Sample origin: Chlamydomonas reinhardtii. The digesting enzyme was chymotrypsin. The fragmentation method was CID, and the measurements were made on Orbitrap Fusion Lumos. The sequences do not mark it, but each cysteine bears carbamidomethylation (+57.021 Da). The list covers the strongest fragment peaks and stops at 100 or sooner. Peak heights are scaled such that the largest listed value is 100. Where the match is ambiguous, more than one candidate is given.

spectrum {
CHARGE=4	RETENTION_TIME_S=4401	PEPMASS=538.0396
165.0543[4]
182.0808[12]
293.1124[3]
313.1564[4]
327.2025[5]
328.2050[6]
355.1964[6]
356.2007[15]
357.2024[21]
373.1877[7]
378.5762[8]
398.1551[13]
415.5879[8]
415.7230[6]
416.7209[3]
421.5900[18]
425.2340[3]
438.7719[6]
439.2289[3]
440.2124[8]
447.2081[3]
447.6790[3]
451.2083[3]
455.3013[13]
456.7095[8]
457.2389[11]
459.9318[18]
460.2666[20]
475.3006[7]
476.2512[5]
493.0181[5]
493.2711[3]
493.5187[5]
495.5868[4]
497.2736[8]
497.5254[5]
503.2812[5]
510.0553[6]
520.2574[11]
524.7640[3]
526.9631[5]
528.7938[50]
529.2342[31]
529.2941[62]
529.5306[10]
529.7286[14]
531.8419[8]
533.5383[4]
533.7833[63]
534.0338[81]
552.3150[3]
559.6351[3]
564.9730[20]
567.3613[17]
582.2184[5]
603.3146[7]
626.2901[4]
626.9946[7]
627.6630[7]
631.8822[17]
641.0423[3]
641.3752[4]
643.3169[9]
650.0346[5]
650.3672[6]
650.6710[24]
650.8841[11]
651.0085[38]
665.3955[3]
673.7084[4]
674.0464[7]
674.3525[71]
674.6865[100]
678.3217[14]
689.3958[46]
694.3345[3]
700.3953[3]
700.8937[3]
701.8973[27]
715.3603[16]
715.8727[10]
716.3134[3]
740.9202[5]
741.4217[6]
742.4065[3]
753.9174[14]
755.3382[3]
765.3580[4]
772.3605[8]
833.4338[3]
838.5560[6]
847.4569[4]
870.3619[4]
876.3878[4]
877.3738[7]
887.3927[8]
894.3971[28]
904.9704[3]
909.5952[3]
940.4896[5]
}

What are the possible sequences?
1. KAAADWEDEALKRIITRY	99%

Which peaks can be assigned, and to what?
674.6865 → y17+++ isotope
534.0338 → parent-NH3++++ isotope
674.3525 → y17+++
533.7833 → parent-NH3++++
689.3958 → y11++
651.0085 → y16+++ isotope
650.6710 → y16+++
564.9730 → y13+++
460.2666 → y11+++ isotope
421.5900 → y10+++
459.9318 → y11+++
567.3613 → y9++
631.8822 → y10++
753.9174 → y12++
182.0808 → y1
457.2389 → b5
643.3169 → b6
887.3927 → b8
531.8419 → y8++
772.3605 → b7
378.5762 → y9+++
440.2124 → b5-NH3
603.3146 → y14+++
475.3006 → y7++
626.9946 → y15+++
870.3619 → b8-NH3
626.2901 → b6-NH3
313.1564 → b6-H2O++
533.5383 → parent-H2O++++
495.5868 → b13+++
755.3382 → b7-NH3
665.3955 → y5
552.3150 → y4
439.2289 → y3

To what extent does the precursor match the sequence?
Theoretical m/z 538.0405; mass error -1.6 ppm.

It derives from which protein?
Mitochondrial NADH:ubiquinone oxidoreductase 10 kDa subunit (CHLRE_13g571150v5, Q6QAY2), residues 48 to 65.

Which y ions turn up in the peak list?
y1, y3, y4, y5, y7, y8, y9, y10, y11, y12, y13, y14, y15, y16 and y17.

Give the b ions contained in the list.
b5, b6, b7, b8 and b13.